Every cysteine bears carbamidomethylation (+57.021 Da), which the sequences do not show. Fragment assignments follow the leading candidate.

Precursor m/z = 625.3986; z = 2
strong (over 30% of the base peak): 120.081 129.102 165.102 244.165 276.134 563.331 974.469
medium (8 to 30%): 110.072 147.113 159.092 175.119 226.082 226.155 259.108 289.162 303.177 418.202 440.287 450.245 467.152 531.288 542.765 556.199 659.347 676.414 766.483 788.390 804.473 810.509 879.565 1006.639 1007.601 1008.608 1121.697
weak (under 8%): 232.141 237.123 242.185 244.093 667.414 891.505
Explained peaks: 129.102 = y1-18, 147.113 = y1, 226.155 = y2-18, 242.185 = b2, 244.165 = y2, 440.287 = y4, 667.414 = y6, 766.483 = y7, 810.509 = b7, 879.565 = y8, 1006.639 = b9, 1008.608 = y9, 1121.697 = y10
Match: KLELVNLPVPK
Confidence in the match: firm, 99%
Could also be: nothing close
Elemental formula: C59H104N14O15 | Precursor error: +1.7 ppm | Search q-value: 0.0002 | Source protein: Enoyl reductase (ER) domain-containing protein (PSYICH_LOCUS8533, A0A9P0CY39) | Residues: 12-22 | Species: Psylliodes chrysocephalus | Neutral mass: 1248.783 Da

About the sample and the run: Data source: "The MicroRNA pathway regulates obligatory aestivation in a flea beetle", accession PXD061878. Organism of origin: Psylliodes chrysocephalus. Conditions of this sample: material: whole body, adult females (pool of 4). enzyme=trypsin. Setup: Q Exactive, HCD.